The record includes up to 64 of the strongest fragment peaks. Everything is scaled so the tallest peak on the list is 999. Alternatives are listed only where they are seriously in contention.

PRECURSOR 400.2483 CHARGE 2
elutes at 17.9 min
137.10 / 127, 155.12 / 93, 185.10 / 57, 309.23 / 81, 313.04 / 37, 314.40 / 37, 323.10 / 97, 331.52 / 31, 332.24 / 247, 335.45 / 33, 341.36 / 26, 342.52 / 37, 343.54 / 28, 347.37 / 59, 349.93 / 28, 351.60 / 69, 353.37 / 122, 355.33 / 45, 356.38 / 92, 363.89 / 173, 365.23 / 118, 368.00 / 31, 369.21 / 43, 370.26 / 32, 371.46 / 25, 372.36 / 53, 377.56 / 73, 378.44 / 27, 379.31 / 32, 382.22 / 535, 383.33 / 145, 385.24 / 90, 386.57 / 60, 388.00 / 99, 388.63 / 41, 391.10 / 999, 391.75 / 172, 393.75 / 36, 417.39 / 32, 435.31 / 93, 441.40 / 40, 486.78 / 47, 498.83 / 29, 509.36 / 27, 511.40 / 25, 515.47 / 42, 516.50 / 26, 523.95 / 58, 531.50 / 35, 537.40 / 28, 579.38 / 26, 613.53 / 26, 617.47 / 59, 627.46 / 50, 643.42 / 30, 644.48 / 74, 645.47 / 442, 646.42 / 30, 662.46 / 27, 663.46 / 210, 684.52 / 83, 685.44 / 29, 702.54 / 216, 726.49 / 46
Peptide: PGNR[+10.0083]PLK[+8.0142] (98%)
Mods: a heavy SILAC label on R4 and a heavy SILAC label on K7 | Theoretical neutral mass: 798.4831 Da | Bond coverage: 4 of 6 | Order not shown by the fragments: P5-K7
Identified fragments:
137.10 / 127 b2-18 or y1-18, 155.12 / 93 b2 or y1, 185.10 / 57 n/a, 309.23 / 81 n/a, 313.04 / 37 n/a, 314.40 / 37 n/a, 323.10 / 97 n/a, 331.52 / 31 n/a, 332.24 / 247 n/a, 335.45 / 33 n/a, 341.36 / 26 n/a, 342.52 / 37 n/a, 343.54 / 28 n/a, 347.37 / 59 n/a, 349.93 / 28 n/a, 351.60 / 69 n/a, 353.37 / 122 n/a, 355.33 / 45 n/a, 356.38 / 92 n/a, 363.89 / 173 n/a, 365.23 / 118 y3, 368.00 / 31 n/a, 369.21 / 43 n/a, 370.26 / 32 n/a, 371.46 / 25 n/a, 372.36 / 53 n/a, 377.56 / 73 n/a, 378.44 / 27 n/a, 379.31 / 32 n/a, 382.22 / 535 n/a, 383.33 / 145 n/a, 385.24 / 90 n/a, 386.57 / 60 n/a, 388.00 / 99 n/a, 388.63 / 41 n/a, 391.10 / 999 prec-18^2, 391.75 / 172 n/a, 393.75 / 36 n/a, 417.39 / 32 n/a, 435.31 / 93 b4, 441.40 / 40 n/a, 486.78 / 47 n/a, 498.83 / 29 n/a, 509.36 / 27 n/a, 511.40 / 25 n/a, 515.47 / 42 n/a, 516.50 / 26 n/a, 523.95 / 58 n/a, 531.50 / 35 y4, 537.40 / 28 n/a, 579.38 / 26 n/a, 613.53 / 26 n/a, 617.47 / 59 n/a, 627.46 / 50 n/a, 643.42 / 30 n/a, 644.48 / 74 n/a, 645.47 / 442 y5, 646.42 / 30 y5 iso1, 662.46 / 27 n/a, 663.46 / 210 n/a, 684.52 / 83 n/a, 685.44 / 29 n/a, 702.54 / 216 y6, 726.49 / 46 n/a

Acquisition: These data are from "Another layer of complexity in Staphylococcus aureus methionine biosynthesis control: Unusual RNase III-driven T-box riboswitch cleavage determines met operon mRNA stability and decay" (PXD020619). The sample was obtained from Staphylococcus aureus subsp. aureus str. Newman. Protease for the digest: trypsin. Precursor fragmentation: CID. Low-resolution MS/MS; allow 0.5 m/z on fragment masses.